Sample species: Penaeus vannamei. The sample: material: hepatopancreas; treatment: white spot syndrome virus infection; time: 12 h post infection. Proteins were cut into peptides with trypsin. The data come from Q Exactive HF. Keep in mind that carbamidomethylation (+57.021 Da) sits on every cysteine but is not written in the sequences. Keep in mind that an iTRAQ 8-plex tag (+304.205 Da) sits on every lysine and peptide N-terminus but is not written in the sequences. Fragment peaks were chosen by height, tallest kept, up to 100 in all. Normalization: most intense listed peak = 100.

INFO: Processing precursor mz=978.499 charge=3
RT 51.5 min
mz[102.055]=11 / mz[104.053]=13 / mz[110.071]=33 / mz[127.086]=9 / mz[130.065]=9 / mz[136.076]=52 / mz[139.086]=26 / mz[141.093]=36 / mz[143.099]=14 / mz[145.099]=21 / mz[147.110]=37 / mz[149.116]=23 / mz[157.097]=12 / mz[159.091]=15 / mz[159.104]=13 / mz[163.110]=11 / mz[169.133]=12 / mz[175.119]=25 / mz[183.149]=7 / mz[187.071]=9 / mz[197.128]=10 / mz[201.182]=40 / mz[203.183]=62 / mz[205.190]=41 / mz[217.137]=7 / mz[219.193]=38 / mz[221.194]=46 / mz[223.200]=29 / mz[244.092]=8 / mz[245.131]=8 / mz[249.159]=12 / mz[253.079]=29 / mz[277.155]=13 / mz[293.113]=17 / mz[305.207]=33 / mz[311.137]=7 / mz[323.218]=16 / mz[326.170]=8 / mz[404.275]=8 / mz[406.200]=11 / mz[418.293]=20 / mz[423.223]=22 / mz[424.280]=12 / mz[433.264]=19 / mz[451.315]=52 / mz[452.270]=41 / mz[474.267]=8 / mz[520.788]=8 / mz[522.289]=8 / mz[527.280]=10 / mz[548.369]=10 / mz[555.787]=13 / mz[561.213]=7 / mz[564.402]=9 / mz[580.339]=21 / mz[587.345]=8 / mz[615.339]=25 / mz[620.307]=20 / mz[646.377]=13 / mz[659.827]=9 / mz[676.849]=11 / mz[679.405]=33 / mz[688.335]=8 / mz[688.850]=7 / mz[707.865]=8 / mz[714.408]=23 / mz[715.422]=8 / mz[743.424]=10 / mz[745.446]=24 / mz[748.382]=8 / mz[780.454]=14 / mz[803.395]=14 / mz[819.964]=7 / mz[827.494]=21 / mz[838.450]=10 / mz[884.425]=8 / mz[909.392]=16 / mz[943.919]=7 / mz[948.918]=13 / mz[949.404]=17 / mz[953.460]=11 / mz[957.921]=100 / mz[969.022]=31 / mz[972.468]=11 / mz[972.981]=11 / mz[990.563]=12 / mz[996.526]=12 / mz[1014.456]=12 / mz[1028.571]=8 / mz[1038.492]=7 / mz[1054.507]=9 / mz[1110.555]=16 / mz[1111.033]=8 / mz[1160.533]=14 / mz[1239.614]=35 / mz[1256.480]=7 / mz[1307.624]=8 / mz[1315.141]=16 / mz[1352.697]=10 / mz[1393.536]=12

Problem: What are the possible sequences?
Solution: FYVLYPTSEDRDDWVYEK, confident, 99%

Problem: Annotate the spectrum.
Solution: E immonium at 102.055, Y immonium at 136.076, W immonium at 159.091, a1 at 424.280, y1 at 451.315, a2 at 587.345, b2 at 615.339, y8²⁺ at 707.865, b3 at 714.408, y3 at 743.424, b4 at 827.494, b11²⁺ at 838.450, b13²⁺ at 953.460, y13²⁺ at 972.468, b5 at 990.563, y5 at 1028.571, y15²⁺ at 1110.555

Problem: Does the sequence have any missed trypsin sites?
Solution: 1; cleavage was missed after R11.

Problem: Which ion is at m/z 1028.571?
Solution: For m/z 1028.571, the assignment is y5: the last 5 residues (WVYEK), charge 1+.

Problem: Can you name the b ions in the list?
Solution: b2, b3, b4, b5, b11 and b13.

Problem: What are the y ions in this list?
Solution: y1, y3, y5, y8, y13 and y15.